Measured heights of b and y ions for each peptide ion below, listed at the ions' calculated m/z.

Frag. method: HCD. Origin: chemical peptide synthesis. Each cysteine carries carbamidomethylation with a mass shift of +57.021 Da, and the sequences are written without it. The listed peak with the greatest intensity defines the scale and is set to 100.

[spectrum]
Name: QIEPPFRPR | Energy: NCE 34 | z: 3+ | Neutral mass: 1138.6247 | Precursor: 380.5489
m/z,RA,label
175.119,26,y1
214.640,1,y3(2+)
242.150,1,b2
272.172,16,y2
288.174,5,y4(2+)
336.701,62,y5(2+)
385.227,100,y6(2+)
428.273,2,y3
449.748,10,y7(2+)
506.290,1,y8(2+)
575.341,6,y4
672.394,30,y5
769.447,3,y6

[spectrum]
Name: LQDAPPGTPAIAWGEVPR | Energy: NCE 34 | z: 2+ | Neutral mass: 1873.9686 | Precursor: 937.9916
m/z,RA,label
175.119,12,y1
242.150,21,b2
272.172,16,y2
357.177,39,b3
371.240,9,y3
428.214,6,b4
525.267,3,b5
548.301,8,y10(2+)
557.304,10,y5
675.862,11,y13(2+)
679.341,2,b7
724.388,100,y14(2+)
743.383,14,y6
780.389,3,b8
814.421,26,y7
927.505,12,y8
998.542,6,y9
1095.595,85,y10
1196.642,8,y11
1253.664,15,y12
1350.716,56,y13
1447.769,60,y14
1518.806,7,y15
1633.833,10,y16

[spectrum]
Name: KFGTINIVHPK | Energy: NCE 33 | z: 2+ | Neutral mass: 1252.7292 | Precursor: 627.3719
m/z,RA,label
147.113,15,y1
244.166,100,y2
276.171,9,b2
333.192,3,b3
381.224,25,y3
434.240,2,b4
480.293,7,y4
505.793,4,b9(2+)
547.324,2,b5
554.319,3,b10(2+)
563.324,8,y10(2+)
593.377,3,y5
661.367,7,b6
707.420,18,y6
774.451,9,b7
820.504,11,y7
873.519,20,b8
921.552,6,y8
978.573,46,y9
1010.578,51,b9
1107.631,4,b10
1125.641,38,y10

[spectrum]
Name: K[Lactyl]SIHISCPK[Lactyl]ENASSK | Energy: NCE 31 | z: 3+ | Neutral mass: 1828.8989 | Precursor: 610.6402
m/z,RA,label
147.113,20,y1
201.123,11,b3(2+)
234.145,28,y2
269.653,3,b4(2+)
288.155,8,b2
321.177,36,y3
326.195,3,b5(2+)
369.711,15,b6(2+)
392.214,11,y4
401.239,7,b3
449.726,5,b7(2+)
466.738,100,y8(2+)
506.257,35,y5
538.298,44,b4
635.299,74,y6
651.382,10,b5
662.832,3,b10(2+)
738.414,58,b6
835.416,26,y7
932.468,91,y8

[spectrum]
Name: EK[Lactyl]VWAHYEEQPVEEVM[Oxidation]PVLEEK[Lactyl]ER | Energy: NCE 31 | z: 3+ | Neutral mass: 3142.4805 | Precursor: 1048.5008
m/z,RA,label
175.119,18,y1
215.121,1,b3(2+)
304.162,3,y2
330.166,8,b2
429.234,14,b3
493.740,1,b7(2+)
504.278,8,y3
536.288,22,y8(2+)
558.261,6,b8(2+)
609.805,19,y9(2+)
615.314,4,b4
622.783,2,b9(2+)
633.320,11,y4
659.340,1,y10(2+)
686.351,2,b5
686.812,9,b10(2+)
735.338,8,b11(2+)
762.363,14,y5
784.873,3,b12(2+)
788.382,1,y12(2+)
837.916,1,y13(2+)
849.394,5,b13(2+)
875.447,25,y6
886.443,5,y14(2+)
913.915,6,b14(2+)
950.472,8,y15(2+)
963.449,4,b15(2+)
974.515,12,y7
986.473,1,b7
1036.967,1,b16(2+)
1071.568,100,y8
1079.515,1,y17(2+)
1115.516,22,b8
1135.028,1,b18(2+)
1191.570,1,b19(2+)
1218.604,26,y9
1244.558,7,b9
1317.672,6,y10
1320.612,2,b21(2+)
1358.134,2,y21(2+)
1372.617,36,b10
1568.738,8,b12
1575.757,4,y12
1697.781,1,b13
1826.823,1,b14

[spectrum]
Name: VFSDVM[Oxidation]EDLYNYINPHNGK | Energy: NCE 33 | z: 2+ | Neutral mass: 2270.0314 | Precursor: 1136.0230
m/z,RA,label
147.113,16,y1
247.144,29,b2
318.177,35,y3
449.203,29,b4
455.236,33,y4
552.289,100,y5
666.332,26,y6
779.416,10,y7
1056.522,23,y9
1219.585,24,y10

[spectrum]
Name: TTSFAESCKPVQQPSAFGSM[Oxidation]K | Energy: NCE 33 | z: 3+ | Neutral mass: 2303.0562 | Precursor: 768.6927
m/z,RA,label
147.113,42,y1
203.103,30,b2
294.148,18,y2
420.700,17,y8(2+)
438.202,21,y4
743.339,17,y7
790.882,29,y14(2+)
840.392,100,y8
1096.509,15,y10
1292.630,56,y12

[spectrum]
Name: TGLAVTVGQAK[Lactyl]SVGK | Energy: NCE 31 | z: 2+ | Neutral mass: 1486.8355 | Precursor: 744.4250
m/z,RA,label
147.113,46,y1
159.076,87,b2
204.134,38,y2
272.160,100,b3
303.203,4,y3
343.198,35,b4
390.235,17,y4
442.266,25,b5
543.314,6,b6
573.330,1,y11(2+)
590.351,9,y5
593.327,5,b12(2+)
661.388,5,y6
789.446,2,y7
846.468,35,y8
898.499,4,b10
945.536,36,y9
1046.584,34,y10
1145.652,9,y11
1216.690,12,y12
1341.737,2,b14

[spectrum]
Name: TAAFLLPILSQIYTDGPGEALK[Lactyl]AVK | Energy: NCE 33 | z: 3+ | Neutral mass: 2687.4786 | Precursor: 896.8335
m/z,RA,label
147.113,100,y1
173.092,18,b2
244.129,24,b3
246.181,9,y2
317.218,15,y3
391.198,69,b4
444.263,36,y8(2+)
492.790,14,y9(2+)
504.282,14,b5
517.334,11,y4
521.301,11,y10(2+)
617.366,12,b6
629.338,7,y12(2+)
630.419,7,y5
701.456,12,y6
830.498,30,y7
887.520,6,y8
984.572,16,y9
1036.567,6,y19(2+)
1041.594,31,y10
1156.621,14,y11
1257.668,18,y12
1258.704,5,y23(2+)
1420.732,21,y13
1533.816,6,y14